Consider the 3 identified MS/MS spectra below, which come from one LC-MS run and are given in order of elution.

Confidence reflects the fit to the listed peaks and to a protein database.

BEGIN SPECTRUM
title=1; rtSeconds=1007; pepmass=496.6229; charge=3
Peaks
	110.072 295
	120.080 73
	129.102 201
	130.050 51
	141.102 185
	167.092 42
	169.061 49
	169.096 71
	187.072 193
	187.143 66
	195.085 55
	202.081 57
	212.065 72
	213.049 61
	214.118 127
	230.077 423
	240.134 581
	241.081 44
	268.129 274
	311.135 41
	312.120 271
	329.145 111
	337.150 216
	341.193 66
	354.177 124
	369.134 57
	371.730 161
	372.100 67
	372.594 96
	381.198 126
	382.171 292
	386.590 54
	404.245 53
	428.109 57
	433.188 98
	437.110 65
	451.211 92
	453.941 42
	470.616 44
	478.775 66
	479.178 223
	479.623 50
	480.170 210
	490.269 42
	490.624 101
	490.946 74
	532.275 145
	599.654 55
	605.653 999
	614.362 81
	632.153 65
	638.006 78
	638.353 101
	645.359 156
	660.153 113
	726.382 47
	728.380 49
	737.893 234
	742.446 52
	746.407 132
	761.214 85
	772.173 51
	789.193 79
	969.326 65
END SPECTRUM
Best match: TLRKDKTLLRDE
Confidence: fairly confident
Chemical formula: C63H114N20O21
Monoisotopic mass: 1486.8467 Da
Error: +0.1 ppm
Bond coverage: 4 of 11
Peak annotations: 371.73 (b6++), 645.36 (y5), 532.28 (y4), 746.41 (y6), 490.62 (precursor-H2O+++), 614.36 (b5), 490.95 (precursor-NH3+++), 187.14 (a2), 742.45 (b6), 130.05 (y1-H2O)

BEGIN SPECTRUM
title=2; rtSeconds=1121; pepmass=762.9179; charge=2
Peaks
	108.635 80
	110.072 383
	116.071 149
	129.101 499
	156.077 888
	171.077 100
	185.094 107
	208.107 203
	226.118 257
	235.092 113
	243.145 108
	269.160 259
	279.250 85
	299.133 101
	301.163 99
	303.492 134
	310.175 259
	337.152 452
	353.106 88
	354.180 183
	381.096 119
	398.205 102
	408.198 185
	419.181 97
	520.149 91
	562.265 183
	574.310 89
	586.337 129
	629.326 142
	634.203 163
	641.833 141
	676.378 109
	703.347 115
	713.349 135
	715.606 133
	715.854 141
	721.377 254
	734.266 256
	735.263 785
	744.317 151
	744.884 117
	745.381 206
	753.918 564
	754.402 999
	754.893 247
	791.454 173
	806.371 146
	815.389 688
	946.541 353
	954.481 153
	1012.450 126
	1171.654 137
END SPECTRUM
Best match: QPQPQPKPQVQLH
Confidence: fairly confident
Chemical formula: C68H109N21O19
Monoisotopic mass: 1523.8209 Da
Error: +0.3 ppm
Bond coverage: 5 of 12
Peak annotations: 754.40 (precursor-NH3++), 156.08 (y1), 753.92 (precursor-H2O++), 337.15 (b3-NH3), 110.07 (immonium H), 946.54 (y8), 269.16 (y2), 226.12 (b2), 208.11 (b2-H2O), 354.18 (b3), 562.27 (b5-NH3), 1171.65 (y10), 586.34 (y10++), 676.38 (b12-H2O++)

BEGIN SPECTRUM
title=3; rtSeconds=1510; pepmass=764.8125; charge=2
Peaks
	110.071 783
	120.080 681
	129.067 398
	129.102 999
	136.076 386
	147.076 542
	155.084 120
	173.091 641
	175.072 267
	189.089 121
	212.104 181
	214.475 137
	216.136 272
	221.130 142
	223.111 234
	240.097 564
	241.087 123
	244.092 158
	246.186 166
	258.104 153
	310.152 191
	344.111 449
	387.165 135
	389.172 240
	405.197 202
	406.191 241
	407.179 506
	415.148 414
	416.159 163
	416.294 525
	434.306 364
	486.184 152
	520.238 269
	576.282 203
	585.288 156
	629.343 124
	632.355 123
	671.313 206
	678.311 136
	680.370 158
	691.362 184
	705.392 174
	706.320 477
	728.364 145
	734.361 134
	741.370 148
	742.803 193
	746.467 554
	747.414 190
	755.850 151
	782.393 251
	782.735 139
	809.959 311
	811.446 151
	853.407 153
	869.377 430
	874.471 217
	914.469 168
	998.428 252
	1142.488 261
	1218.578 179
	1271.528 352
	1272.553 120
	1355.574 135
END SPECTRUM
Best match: EQEGSEYWDRET
Confidence: confident
Chemical formula: C64H89N17O27
Monoisotopic mass: 1527.6114 Da
Error: -0.6 ppm
Bond coverage: 6 of 11
Peak annotations: 240.10 (b2-H2O), 706.32 (y5), 869.38 (y6), 136.08 (immonium Y), 1271.53 (y10), 520.24 (y4), 1142.49 (y9), 998.43 (y7), 241.09 (b2-NH3)

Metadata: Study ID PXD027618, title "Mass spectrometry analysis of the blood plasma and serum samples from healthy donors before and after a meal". This one is from Homo sapiens. The sample: material: blood serum; clinical group: healthy; extract: endogenous peptides (below 10 kDa ultrafiltrate, C18 desalted). Digestion enzyme: none used. MS/MS acquired on Q Exactive HF.